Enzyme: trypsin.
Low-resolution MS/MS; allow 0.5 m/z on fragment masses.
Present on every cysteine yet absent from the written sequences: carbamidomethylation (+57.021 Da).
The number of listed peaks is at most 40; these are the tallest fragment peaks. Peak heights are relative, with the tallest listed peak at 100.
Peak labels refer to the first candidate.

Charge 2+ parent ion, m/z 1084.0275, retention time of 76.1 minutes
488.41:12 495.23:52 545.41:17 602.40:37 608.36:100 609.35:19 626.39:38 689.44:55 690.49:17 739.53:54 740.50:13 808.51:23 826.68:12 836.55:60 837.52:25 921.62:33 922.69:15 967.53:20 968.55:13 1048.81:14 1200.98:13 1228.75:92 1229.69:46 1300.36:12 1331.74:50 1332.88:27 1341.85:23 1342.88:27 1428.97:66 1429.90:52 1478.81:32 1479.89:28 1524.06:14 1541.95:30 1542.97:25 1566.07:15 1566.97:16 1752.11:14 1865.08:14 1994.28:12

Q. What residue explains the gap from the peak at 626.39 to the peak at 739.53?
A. The difference is 113.14, which corresponds to leucine or isoleucine (L/I), residue mass 113.08.

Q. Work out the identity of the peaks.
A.
| m/z | ion |
|---|---|
| 488.41 | y4 |
| 545.41 | y5 |
| 602.40 | y6 |
| 689.44 | y7 |
| 836.55 | y8 |
| 967.53 | y9 |
| 1228.75 | y11 |
| 1341.85 | y12 |
| 1428.97 | y13 |
| 1541.95 | y14 |
| 626.39 | b6 |
| 739.53 | b7 |
| 826.68 | b8 |
| 1331.74 | b12 |
| 1478.81 | b13 |
| 495.23 | b5-H2O |
| 608.36 | b6-H2O |
| 808.51 | b8-H2O |
| 921.62 | b9-H2O |
| 690.49 | y7 isotope |
| 740.50 | b7 isotope |
| 837.52 | y8 isotope |
| 922.69 | b9-H2O isotope |
| 968.55 | y9 isotope |
| 1229.69 | y11 isotope |
| 1332.88 | b12 isotope |
| 1429.90 | y13 isotope |
| 1479.89 | b13 isotope |
| 1542.97 | y14 isotope |

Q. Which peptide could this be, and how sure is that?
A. (pyro)-QNEGTILSLFNMFSGGALER
ID confidence: confident

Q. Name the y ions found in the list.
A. y4, y5, y6, y7, y8, y9, y11, y12, y13 and y14.